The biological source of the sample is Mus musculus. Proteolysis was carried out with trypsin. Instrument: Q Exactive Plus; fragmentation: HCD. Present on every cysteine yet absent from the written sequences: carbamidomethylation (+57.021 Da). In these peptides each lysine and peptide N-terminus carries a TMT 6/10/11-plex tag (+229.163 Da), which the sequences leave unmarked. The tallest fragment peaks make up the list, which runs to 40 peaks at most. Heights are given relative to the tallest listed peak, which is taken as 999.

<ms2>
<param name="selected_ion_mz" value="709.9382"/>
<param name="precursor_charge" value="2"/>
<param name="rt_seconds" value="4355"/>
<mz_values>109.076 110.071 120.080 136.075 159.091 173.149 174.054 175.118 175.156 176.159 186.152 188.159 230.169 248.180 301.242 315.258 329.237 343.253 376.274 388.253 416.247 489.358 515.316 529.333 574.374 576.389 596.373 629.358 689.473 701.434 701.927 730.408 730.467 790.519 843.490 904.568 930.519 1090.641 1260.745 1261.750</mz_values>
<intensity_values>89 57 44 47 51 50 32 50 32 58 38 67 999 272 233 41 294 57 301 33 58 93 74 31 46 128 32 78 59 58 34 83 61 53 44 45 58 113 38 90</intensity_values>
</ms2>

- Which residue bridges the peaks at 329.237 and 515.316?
  A gap of 186.079 fits tryptophan (W), residue mass 186.079.

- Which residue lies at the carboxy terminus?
  Lysine (K).

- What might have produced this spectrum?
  {"VWNTLSIK": "very strong, 99%"}

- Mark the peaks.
  376.27 y1, 489.36 y2, 576.39 y3, 689.47 y4, 790.52 y5, 904.57 y6, 1090.64 y7, 329.24 b1, 515.32 b2, 629.36 b3, 730.41 b4, 843.49 b5, 930.52 b6, 301.24 a1, 159.09 Imm-W, 230.17 whole tag

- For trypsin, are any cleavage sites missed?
  There are none.

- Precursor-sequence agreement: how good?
  Calc. m/z 709.9422, error -5.7 ppm.